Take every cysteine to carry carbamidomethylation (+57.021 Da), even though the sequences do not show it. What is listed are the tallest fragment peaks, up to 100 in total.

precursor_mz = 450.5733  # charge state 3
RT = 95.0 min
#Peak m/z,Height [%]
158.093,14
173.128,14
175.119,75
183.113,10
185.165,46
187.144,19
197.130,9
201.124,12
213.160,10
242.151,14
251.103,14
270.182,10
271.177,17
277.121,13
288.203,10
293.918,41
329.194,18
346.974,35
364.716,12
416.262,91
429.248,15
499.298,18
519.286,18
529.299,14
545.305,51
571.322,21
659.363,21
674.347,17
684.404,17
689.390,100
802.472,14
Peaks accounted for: [(175.119, "y_1"), (288.203, "y_2"), (416.262, "y_4"), (545.305, "y_5"), (674.347, "y_6"), (529.299, "b_5"), (158.093, "y_1-NH3"), (271.177, "y_2-NH3"), (242.151, "internal GAL")]
Rank 1: KGELTFEEGALR - confident, 99%
Matched intensity: 38% | Backbone bonds with an ion: 6 of 11 | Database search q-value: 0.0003

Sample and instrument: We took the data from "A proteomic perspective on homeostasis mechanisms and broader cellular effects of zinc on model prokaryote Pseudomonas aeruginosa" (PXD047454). The origin of the sample is Pseudomonas aeruginosa PAO1. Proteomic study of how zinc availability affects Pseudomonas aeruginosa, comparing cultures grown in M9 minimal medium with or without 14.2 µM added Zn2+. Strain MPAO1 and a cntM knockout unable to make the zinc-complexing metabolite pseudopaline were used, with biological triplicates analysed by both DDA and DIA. Sample details: material: cells; medium: M9 minimal medium; time: 16 h (mid-log phase). Proteolytic enzyme: trypsin. Instrument for these spectra: Q Exactive.